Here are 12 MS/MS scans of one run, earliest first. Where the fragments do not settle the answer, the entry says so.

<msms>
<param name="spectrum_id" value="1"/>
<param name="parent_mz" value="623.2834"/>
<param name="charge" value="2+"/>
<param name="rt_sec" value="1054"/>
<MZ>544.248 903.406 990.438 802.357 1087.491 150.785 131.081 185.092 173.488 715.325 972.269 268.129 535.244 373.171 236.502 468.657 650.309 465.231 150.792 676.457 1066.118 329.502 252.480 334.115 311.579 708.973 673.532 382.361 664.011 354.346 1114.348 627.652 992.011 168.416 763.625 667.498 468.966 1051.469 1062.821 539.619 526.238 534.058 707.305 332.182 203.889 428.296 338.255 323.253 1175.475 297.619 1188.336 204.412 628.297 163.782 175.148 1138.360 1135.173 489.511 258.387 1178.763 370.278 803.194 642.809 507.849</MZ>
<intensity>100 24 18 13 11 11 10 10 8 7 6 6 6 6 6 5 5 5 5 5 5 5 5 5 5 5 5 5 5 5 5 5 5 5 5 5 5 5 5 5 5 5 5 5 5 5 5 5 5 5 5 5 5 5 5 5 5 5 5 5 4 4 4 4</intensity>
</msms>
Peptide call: SAPSTSSYGSSSK
Assignment confidence: confident, 99%
Matched peaks:
  131.081 a2
  185.092 PS internal
  373.171 PSTS internal
  465.231 y5
  535.244 y11-H2O++
  544.248 y11++
  628.297 y6
  715.325 y7
  802.357 y8
  903.406 y9
  990.438 y10
  1087.491 y11

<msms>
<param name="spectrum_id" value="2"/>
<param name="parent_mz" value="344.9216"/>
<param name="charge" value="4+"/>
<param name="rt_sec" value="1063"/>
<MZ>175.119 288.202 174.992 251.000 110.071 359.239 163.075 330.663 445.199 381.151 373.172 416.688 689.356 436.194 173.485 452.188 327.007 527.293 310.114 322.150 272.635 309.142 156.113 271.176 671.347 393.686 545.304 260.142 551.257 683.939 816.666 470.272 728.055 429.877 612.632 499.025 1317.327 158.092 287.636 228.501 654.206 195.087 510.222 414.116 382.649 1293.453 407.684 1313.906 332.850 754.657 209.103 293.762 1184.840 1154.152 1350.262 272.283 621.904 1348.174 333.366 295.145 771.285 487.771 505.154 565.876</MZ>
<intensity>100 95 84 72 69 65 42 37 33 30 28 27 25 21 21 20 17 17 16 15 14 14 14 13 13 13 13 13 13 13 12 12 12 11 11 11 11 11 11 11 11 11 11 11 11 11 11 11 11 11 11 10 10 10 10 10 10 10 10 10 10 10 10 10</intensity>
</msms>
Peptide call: AGDHAVHGSGEALR
Assignment confidence: confident, 99%
Matched peaks:
  110.071 imm H
  158.092 y1-NH3
  175.119 y1
  195.087 HG internal
  209.103 HA internal
  271.176 y2-NH3
  288.202 y2
  310.114 GDH internal
  359.239 y3
  373.172 b8++
  381.151 b4
  407.684 b9-H2O++
  416.688 b9++
  436.194 b10-H2O++
  445.199 b10++
  452.188 b5
  470.272 y4-H2O
  527.293 y5-H2O
  545.304 y5
  551.257 b6
  671.347 y7-H2O
  689.356 y7

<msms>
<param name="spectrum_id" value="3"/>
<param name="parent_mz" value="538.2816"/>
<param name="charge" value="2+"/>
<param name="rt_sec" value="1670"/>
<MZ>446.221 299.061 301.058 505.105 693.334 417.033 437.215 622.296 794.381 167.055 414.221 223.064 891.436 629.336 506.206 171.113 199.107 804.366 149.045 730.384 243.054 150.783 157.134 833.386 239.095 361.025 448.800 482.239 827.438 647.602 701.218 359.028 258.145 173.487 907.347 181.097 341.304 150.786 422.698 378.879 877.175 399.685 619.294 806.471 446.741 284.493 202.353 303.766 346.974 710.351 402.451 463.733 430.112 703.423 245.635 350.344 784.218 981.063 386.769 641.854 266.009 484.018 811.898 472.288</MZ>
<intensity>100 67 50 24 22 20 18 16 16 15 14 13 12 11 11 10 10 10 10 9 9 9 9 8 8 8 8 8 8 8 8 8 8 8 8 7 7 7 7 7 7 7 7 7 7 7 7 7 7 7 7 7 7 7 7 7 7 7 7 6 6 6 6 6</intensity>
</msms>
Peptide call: LAPTATAAM(ox)GR
Assignment confidence: fairly confident, 90%
Matched peaks:
  157.134 a2
  414.221 y9-CH4SO++
  437.215 y9-H2O++
  446.221 y9++
  622.296 y6
  629.336 y7-CH4SO
  693.334 y7
  730.384 y8-CH4SO
  794.381 y8
  827.438 y9-CH4SO
  891.436 y9

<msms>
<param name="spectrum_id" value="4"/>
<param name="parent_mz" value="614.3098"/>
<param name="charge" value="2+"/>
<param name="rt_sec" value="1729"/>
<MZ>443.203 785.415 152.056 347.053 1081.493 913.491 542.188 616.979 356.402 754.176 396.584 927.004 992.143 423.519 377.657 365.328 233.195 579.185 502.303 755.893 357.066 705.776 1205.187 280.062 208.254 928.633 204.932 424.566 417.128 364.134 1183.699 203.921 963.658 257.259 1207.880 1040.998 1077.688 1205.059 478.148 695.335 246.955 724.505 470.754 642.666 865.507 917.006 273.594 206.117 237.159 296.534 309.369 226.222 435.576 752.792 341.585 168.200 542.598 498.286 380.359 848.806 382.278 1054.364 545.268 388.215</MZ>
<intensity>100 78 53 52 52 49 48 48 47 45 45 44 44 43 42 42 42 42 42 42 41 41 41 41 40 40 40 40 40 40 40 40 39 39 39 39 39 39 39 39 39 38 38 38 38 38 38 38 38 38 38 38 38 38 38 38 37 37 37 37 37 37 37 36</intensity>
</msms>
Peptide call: (pyro)-QPPHPSTPQQK
Assignment confidence: tentative, 60%
Matched peaks:
  443.203 b4
  785.415 y7
  1081.493 b10

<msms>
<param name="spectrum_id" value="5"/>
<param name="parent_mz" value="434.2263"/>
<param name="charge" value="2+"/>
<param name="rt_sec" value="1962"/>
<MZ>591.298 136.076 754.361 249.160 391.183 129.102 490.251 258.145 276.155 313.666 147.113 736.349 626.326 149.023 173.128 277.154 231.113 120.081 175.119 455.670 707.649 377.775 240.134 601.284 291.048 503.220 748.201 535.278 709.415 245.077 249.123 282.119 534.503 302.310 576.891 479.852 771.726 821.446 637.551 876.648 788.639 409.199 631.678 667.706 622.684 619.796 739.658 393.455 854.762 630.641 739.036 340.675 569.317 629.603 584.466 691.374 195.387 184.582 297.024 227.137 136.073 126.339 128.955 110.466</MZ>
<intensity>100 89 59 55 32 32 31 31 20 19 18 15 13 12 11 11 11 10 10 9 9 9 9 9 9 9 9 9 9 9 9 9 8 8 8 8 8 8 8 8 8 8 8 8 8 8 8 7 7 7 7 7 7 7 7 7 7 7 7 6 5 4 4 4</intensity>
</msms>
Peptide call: IYTVDEK
Assignment confidence: confident, 99%
Matched peaks:
  129.102 y1-H2O
  136.076 imm Y
  147.113 y1
  245.077 DE internal
  249.160 a2
  258.145 y2-H2O
  276.155 y2
  277.154 b2
  391.183 y3
  490.251 y4
  591.298 y5
  736.349 y6-H2O
  754.361 y6

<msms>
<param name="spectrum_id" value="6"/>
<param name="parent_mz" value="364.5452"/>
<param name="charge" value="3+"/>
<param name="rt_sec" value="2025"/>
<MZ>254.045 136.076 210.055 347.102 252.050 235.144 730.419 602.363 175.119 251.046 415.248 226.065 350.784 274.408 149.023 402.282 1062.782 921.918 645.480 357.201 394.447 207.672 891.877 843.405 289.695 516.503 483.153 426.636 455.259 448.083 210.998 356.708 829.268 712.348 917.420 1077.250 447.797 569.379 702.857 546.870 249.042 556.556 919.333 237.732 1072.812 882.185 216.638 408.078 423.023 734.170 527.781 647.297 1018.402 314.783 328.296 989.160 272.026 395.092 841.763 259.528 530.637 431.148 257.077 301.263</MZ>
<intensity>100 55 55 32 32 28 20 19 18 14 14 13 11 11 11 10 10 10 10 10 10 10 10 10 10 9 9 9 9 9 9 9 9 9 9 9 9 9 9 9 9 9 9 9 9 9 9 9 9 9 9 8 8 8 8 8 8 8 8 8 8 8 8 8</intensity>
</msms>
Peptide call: YVVQEAVKR
Assignment confidence: confident, 99%
Matched peaks:
  136.076 imm Y
  175.119 y1
  235.144 a2
  356.708 y6-H2O++
  357.201 y6-NH3++
  402.282 y3
  415.248 y7++
  602.363 y5
  730.419 y6

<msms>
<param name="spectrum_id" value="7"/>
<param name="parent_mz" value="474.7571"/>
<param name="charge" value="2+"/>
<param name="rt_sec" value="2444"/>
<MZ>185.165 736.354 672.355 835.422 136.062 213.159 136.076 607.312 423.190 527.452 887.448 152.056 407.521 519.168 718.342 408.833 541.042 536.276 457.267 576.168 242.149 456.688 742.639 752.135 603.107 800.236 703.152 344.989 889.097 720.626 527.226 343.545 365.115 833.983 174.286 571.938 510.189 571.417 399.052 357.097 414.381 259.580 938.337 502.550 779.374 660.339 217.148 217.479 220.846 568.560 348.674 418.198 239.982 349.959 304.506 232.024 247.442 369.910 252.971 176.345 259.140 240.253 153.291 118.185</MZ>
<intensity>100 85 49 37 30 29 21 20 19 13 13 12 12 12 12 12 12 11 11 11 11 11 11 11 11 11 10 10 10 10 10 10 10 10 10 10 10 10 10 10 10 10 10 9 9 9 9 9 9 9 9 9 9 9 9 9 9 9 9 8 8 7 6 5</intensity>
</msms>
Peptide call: IVEALM(ox)EK
Assignment confidence: confident, 99%
Matched peaks:
  185.165 a2
  213.159 b2
  423.190 y3
  536.276 y4
  607.312 y5
  672.355 y6-CH4SO
  718.342 y6-H2O
  736.354 y6
  835.422 y7

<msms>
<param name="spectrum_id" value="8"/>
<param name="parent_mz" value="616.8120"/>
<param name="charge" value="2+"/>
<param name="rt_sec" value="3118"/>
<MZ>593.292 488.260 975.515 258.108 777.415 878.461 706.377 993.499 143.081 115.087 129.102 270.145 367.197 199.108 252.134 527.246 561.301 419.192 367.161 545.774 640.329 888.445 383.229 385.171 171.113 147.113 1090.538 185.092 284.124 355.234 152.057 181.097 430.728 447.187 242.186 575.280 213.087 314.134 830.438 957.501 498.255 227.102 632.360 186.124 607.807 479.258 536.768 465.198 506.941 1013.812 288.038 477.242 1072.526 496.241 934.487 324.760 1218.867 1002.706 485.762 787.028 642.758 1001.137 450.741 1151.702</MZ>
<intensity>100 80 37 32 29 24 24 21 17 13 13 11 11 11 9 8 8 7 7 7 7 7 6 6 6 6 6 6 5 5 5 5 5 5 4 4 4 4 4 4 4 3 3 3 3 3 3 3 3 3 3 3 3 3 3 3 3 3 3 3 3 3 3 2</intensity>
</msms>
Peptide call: AADPTAIPEGYK
Assignment confidence: confident, 99%
Matched peaks:
  115.087 a2
  129.102 y1-H2O
  143.081 b2
  147.113 y1
  171.113 PT-CO internal
  181.097 PT-H2O internal
  185.092 DP-CO internal
  199.108 PT internal
  213.087 DP internal
  227.102 PE internal
  252.134 PTA-H2O internal
  258.108 b3
  270.145 PTA internal
  284.124 ADP internal
  314.134 DPT internal
  367.197 y3
  383.229 PTAI internal
  385.171 ADPT internal
  430.728 y8-H2O++
  447.187 PEGY internal
  479.258 y9-H2O++
  488.260 y9++
  496.241 y4
  527.246 b6
  536.768 y10-H2O++
  545.774 y10++
  575.280 y5-H2O
  593.292 y5
  607.807 precursor-H2O++
  640.329 b7
  706.377 y6
  777.415 y7
  878.461 y8
  957.501 y9-H2O
  975.515 y9
  1072.526 y10-H2O
  1090.538 y10

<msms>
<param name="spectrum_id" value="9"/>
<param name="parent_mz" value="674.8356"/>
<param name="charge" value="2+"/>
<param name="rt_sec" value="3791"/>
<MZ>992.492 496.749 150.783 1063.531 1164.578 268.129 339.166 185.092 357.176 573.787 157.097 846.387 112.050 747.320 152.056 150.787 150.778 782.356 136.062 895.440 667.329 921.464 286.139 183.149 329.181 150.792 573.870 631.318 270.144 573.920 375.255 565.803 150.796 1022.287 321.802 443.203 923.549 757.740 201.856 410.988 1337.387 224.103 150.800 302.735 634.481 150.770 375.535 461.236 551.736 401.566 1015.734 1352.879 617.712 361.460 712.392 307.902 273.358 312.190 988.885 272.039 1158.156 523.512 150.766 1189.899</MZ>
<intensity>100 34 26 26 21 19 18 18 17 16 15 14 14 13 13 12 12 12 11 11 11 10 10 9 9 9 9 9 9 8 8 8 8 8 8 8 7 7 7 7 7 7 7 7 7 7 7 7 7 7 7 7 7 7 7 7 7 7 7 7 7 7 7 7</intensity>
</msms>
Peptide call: SPTAPLDYEEVK
Assignment confidence: confident, 99%
Matched peaks:
  157.097 a2
  185.092 b2
  268.129 b3-H2O
  270.144 PTA internal
  286.139 b3
  329.181 a4
  339.166 b4-H2O
  357.176 b4
  496.749 y8++
  573.787 y10-H2O++
  631.318 y11++
  667.329 y5
  747.320 PLDYEE internal
  782.356 y6
  895.440 y7
  992.492 y8
  1063.531 y9
  1164.578 y10

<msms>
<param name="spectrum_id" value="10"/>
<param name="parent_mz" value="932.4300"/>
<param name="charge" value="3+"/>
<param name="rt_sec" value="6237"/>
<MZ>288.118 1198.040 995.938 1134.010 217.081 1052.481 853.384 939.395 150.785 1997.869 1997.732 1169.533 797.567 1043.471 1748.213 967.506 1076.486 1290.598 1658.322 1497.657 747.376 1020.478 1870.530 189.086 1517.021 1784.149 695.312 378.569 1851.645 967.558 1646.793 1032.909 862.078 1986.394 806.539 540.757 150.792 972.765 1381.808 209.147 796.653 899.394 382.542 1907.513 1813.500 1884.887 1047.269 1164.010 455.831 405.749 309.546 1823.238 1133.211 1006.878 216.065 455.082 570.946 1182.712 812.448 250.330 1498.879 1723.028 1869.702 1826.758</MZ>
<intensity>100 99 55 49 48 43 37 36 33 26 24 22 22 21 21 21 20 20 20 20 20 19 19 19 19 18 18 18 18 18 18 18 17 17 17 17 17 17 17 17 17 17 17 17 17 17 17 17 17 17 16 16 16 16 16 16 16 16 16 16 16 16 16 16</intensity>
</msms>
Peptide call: TDALGAYLLTSDADEYDKPFM(ox)TGER
Assignment confidence: fairly confident, 90%
Matched peaks:
  189.086 a2
  217.081 b2
  288.118 b3
  853.384 y7
  939.395 y16++
  995.938 y17++
  1020.478 b19++
  1043.471 y18-H2O++
  1052.481 y18++
  1134.010 y19++
  1169.533 y20++
  1198.040 y21++

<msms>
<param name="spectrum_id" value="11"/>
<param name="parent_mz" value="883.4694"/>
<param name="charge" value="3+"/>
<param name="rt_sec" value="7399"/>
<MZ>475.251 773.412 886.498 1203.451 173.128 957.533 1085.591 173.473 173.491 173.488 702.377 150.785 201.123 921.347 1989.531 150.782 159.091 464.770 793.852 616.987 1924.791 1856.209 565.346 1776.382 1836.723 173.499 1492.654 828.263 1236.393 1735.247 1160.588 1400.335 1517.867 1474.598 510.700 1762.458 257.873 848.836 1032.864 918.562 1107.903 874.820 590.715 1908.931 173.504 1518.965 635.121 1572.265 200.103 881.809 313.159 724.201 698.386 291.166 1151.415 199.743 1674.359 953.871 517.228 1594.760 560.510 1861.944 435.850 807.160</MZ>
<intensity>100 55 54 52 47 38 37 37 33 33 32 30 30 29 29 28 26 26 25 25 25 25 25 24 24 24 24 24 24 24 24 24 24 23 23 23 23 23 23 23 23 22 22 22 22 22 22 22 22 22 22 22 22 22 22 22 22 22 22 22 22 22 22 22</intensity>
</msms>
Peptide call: TVLQATTFISDWTVQALAVQPSSGK
Assignment confidence: fairly confident, 90%
Matched peaks:
  159.091 imm W
  173.128 a2
  201.123 b2
  291.166 y3
  475.251 y5
  702.377 y7
  773.412 y8
  886.498 y9
  957.533 y10
  1085.591 y11
  1160.588 b11-NH3

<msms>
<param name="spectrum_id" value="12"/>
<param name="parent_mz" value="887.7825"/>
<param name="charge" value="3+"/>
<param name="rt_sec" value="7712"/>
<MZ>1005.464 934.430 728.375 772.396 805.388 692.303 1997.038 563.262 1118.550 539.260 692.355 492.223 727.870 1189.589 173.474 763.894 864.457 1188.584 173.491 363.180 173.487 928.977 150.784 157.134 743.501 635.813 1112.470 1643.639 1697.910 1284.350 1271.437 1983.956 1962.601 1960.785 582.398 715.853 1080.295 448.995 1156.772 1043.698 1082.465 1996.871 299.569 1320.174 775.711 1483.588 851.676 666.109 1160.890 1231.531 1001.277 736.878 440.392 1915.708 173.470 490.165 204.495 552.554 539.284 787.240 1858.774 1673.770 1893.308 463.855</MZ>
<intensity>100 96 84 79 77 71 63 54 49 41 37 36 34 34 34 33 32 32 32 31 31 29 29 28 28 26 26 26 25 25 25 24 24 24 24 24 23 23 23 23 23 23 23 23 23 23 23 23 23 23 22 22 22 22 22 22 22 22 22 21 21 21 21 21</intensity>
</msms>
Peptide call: ALDSETLDKDVLTAALAELEAEMGR
Assignment confidence: fairly confident, 90%
Matched peaks:
  157.134 a2
  363.180 y3
  492.223 y4
  563.262 y5
  692.303 y6
  692.355 b13-H2O++
  727.870 b14-H2O++
  736.878 b14++
  772.396 b15++
  805.388 y7
  864.457 b17++
  928.977 b18++
  934.430 y8
  1005.464 y9
  1118.550 y10
  1189.589 y11

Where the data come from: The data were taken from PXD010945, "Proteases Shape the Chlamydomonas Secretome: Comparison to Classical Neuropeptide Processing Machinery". The biological material was derived from Chlamydomonas reinhardtii. Soluble mating secretome separated by SDS-PAGE, gel slices in-gel digested with trypsin; nanoUPLC C18 reversed-phase, 3-35% acetonitrile gradient, Orbitrap Fusion DDA; Mascot search. Recorded for this sample: material: soluble secretome of mating gametes; extract: SDS-PAGE gel slice, tryptic digest. The peptides result from digestion with trypsin. Which instrument? Orbitrap Fusion.